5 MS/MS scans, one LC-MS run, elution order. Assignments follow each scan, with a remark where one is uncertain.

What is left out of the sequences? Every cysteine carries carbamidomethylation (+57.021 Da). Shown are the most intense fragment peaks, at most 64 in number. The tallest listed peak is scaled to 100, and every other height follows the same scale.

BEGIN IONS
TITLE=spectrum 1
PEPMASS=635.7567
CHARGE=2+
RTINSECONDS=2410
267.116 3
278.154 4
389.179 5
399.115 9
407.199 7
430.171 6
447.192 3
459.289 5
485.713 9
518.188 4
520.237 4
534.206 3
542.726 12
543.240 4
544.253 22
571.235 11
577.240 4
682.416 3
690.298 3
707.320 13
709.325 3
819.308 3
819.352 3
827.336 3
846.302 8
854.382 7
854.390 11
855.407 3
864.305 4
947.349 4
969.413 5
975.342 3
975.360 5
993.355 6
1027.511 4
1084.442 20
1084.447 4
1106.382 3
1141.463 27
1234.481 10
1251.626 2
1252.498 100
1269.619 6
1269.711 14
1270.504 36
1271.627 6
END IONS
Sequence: EGN[+0.9840]DFYHEMK
Estimated probability: 0.99
Monoisotopic mass: 1269.4972 Da; Intensity explained: 50%; Cleavages seen: 8 of 9; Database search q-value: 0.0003
Peak identities:
m/z 1270.504: p
m/z 1141.463: y9
m/z 544.253: y4
m/z 1084.442: y8
m/z 707.320: y5
m/z 542.726: y8++
m/z 854.390: y6
m/z 571.235: y9++
m/z 399.115: b4-H2O
m/z 846.302: b7-H2O
m/z 407.199: y3
m/z 993.355: b8
m/z 430.171: internal YHE
m/z 969.413: y7
m/z 577.240: internal FYHE
m/z 278.154: y2
m/z 864.305: b7
m/z 975.342: b8-H2O
m/z 534.206: y8-NH3++
m/z 1106.382: b9-H2O
m/z 690.298: y5-NH3

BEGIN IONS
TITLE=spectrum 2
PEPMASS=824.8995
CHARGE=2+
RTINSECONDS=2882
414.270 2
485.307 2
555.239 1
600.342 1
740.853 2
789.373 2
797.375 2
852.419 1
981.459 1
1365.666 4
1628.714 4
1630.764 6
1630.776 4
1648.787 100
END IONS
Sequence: APDGVDIEHN[+0.9840]DAPGLK
Estimated probability: 0.90
Monoisotopic mass: 1647.7740 Da; Intensity explained: 89%; Cleavages seen: 9 of 15; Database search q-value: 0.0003; From protein: Uncharacterized protein (A0A6M4B9T0)
Peak identities:
m/z 1648.787: p
m/z 1365.666: y13
m/z 485.307: y5
m/z 414.270: y4
m/z 797.375: b8
m/z 740.853: y14++
m/z 789.373: y15++
m/z 981.459: y9
m/z 555.239: b6
m/z 852.419: y8
m/z 600.342: y6

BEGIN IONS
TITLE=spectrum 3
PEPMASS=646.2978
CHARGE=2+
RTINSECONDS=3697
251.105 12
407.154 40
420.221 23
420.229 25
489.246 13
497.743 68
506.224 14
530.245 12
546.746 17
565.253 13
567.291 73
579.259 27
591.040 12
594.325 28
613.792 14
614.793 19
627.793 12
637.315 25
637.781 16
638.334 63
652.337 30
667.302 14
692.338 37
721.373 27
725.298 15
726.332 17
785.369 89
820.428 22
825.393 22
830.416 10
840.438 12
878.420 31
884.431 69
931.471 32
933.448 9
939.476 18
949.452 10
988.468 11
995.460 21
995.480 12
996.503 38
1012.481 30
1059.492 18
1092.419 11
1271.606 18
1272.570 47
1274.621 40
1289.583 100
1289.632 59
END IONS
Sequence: YDQVM[+15.9949]AFSWK as its M+1 isotope
Estimated probability: 0.99
Monoisotopic mass: 1289.5751 Da; Intensity explained: 39%; Cleavages seen: 6 of 9; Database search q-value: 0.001
Peak identities:
m/z 785.369: y6
m/z 567.291: y4
m/z 884.431: y7
m/z 497.743: y8-H2O++
m/z 638.334: y5
m/z 407.154: b3
m/z 1012.481: y8
m/z 420.221: y3
m/z 820.428: y7-CH4SO
m/z 995.460: y8-NH3
m/z 613.792: p-CH4SO++
m/z 506.224: b4
m/z 251.105: a2

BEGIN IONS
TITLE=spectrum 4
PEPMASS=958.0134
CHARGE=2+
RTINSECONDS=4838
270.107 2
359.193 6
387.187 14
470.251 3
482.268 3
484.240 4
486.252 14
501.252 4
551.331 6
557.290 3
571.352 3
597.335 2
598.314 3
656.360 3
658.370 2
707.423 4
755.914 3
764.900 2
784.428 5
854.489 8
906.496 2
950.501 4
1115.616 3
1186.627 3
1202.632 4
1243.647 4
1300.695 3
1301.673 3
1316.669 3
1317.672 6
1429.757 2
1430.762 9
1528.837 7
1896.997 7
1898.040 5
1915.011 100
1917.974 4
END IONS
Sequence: no peptide assigned

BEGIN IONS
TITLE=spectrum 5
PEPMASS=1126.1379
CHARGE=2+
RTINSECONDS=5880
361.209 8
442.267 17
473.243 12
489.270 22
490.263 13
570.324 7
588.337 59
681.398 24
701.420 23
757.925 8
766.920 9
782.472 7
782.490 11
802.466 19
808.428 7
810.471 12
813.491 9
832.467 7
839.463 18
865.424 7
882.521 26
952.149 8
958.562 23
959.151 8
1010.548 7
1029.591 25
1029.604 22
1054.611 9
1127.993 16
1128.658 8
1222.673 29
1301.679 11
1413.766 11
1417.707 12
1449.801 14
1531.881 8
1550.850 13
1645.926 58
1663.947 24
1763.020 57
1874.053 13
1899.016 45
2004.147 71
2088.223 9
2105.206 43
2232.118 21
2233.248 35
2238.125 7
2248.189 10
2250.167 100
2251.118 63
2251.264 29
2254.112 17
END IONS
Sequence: AISLPAQSAGNLVAGVTIVQLTQ
Estimated probability: 0.99
Monoisotopic mass: 2250.2583 Da; Intensity explained: 53%; Cleavages seen: 12 of 22; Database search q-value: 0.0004; From protein: Virion protein (A0A6M4B7P5)
Peak identities:
m/z 2004.147: b21
m/z 588.337: y5
m/z 1645.926: b18-H2O
m/z 1763.020: b19
m/z 2105.206: b22
m/z 2251.264: p
m/z 1222.673: b13
m/z 1029.591: y10
m/z 1663.947: b18
m/z 681.398: b7
m/z 701.420: y6
m/z 958.562: y9
m/z 489.270: y4
m/z 802.466: y7
m/z 839.463: b9
m/z 442.267: internal TIVQ
m/z 1449.801: b16
m/z 1874.053: b20-NH3
m/z 1550.850: b17
m/z 361.209: y3
m/z 1128.658: y11
m/z 570.324: y5-H2O

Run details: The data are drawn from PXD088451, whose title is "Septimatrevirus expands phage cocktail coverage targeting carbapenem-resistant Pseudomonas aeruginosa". The digest was prepared with trypsin. Spectra from timsTOF HT.